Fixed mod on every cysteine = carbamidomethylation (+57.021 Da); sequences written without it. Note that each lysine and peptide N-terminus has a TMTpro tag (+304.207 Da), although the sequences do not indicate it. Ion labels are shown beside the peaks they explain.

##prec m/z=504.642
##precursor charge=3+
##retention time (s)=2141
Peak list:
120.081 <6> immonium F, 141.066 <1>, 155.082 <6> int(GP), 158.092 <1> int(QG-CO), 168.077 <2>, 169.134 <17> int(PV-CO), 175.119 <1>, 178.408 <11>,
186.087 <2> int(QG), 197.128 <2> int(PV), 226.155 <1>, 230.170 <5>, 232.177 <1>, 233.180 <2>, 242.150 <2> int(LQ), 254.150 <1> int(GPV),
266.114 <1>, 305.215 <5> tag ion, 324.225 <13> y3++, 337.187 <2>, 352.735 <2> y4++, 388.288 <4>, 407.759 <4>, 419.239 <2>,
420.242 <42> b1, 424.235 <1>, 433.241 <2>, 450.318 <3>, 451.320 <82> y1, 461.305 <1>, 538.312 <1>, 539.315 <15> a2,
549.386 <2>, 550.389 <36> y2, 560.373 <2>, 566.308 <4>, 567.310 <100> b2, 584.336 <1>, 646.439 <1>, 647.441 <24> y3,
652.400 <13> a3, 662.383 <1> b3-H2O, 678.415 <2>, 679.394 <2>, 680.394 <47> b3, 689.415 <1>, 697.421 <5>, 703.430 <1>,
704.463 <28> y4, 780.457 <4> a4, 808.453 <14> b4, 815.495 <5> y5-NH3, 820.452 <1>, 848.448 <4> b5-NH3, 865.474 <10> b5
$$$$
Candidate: DFLQGPVK (confidence 99%)
Mods: only the fixed ones; Calculated monoisotopic mass: 1510.9005 Da; Bond coverage: 7 of 7; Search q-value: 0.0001; Species: Homo sapiens

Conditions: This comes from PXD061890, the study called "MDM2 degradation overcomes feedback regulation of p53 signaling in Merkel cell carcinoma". Taxonomy: Homo sapiens. Peptides were generated by digestion with trypsin. The peptide ions were fragmented by HCD; the mass spectrometer was Orbitrap Fusion Lumos.